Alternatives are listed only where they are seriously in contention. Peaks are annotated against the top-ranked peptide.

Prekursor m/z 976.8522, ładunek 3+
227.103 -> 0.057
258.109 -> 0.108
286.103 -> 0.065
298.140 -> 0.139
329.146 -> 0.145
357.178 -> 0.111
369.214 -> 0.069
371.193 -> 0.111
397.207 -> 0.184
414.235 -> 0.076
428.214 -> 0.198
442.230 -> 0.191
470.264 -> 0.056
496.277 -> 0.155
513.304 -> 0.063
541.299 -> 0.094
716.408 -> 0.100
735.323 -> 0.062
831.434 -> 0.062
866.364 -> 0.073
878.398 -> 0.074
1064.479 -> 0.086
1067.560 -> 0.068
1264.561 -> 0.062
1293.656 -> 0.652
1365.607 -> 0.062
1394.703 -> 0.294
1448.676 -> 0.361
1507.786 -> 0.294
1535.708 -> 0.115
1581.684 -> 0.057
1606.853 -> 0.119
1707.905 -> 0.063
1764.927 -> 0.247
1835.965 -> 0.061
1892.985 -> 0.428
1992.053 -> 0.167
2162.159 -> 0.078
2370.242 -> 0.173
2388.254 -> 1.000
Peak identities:
m/z 716.408: y8+
m/z 831.434: y9+ +D
m/z 1067.560: y11+ +HV
m/z 1293.656: y13+ +PE
m/z 1394.703: y14+ +T
m/z 1507.786: y15+ +L
m/z 1606.853: y16+ +V
m/z 1707.905: y17+ +T
m/z 1764.927: y18+ +G
m/z 1835.965: y19+ +A
m/z 1892.985: y20+ +G
m/z 1992.053: y21+ +V
m/z 2162.159: y23+ +AV
m/z 2388.254: y25+ +PE
m/z 371.193: b4+
m/z 442.230: b5+ +A
m/z 541.299: b6+ +V
m/z 2370.242: y25-H2O+
m/z 414.235: a5+
m/z 513.304: a6+
m/z 227.103: internal PE
m/z 258.109: internal ADA
m/z 298.140: internal PEA
m/z 357.178: internal ADAV
m/z 397.207: internal AVPE
m/z 496.277: internal PEAVV
Ranked matches:
  AIADAVPEAVVGAGTVLTPEHVDTAVAAGAR [99%]
Calculated mass: 2927.5352 Da
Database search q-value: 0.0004
From protein: 2-dehydro-3-deoxy-phosphogluconate aldolase (eda, A0ABY3Z8S6)
Protein's organism: Streptomyces rimosus
Observed mass: 2927.535 Da
Order not shown by the fragments: A1-D4, P7-E8, A9-V10, P19-E20, H21-V22, T24-R31

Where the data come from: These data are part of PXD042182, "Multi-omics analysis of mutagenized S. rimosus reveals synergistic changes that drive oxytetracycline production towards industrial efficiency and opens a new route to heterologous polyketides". Species: Streptomyces rimosus subsp. rimosus. Protein digestion was performed with trypsin. Acquisition was done on Q Exactive HF. Note that fragments of known charge are reported as if singly charged.